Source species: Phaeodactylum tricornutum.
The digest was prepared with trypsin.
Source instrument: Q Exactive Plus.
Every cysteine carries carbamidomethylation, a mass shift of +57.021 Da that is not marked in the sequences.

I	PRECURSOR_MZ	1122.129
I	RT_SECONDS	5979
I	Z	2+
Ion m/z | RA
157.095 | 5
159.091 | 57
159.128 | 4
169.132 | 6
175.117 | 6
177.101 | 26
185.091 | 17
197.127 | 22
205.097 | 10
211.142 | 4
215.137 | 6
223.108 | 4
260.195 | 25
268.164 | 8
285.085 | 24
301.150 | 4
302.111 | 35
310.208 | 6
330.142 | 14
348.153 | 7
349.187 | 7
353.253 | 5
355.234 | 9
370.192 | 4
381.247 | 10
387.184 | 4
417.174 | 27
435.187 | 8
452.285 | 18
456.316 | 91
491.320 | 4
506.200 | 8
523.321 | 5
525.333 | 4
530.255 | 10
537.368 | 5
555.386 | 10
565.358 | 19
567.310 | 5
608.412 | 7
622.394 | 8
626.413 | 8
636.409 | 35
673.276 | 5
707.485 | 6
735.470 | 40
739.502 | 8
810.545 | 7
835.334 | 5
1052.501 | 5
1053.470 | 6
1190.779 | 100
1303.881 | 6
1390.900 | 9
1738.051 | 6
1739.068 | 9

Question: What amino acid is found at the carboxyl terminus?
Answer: Lysine, i.e. K.

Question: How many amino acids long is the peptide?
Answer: 21 amino acid residues.

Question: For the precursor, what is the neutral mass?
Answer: It comes to 2242.243 Da, via (m/z − 1.00728) × 2.

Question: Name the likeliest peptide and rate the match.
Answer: GFWDPSYSIPLGIALAVPVLK, firm

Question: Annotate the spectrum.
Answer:
internal PS-CO	157.095
W immonium	159.091
internal VP-CO	169.132
a2	177.101
internal PS	185.091
internal VP	197.127
b2	205.097
internal IP	211.142
y2	260.195
internal PLG	268.164
internal WD	302.111
internal PSY-H2O	330.142
internal PSY	348.153
internal LGIA	355.234
internal IPLG	381.247
internal PSYS	435.187
internal PLGIA	452.285
y4	456.316
b4	506.200
y5	555.386
y6	626.413
y7	739.502
y8	810.545
b7-H2O	835.334
b9	1053.470
y12	1190.779
y13	1303.881
y14	1390.900
y17	1738.051
y17 isotope	1739.068

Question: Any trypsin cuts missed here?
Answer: No.

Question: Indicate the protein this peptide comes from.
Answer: ATP synthase subunit b (PHATR_43841, B5Y4I1), residues 131 to 151.

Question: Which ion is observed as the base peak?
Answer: That peak, m/z 1190.779, is y12: the last 12 residues (PLGIALAVPVLK), charge 1+.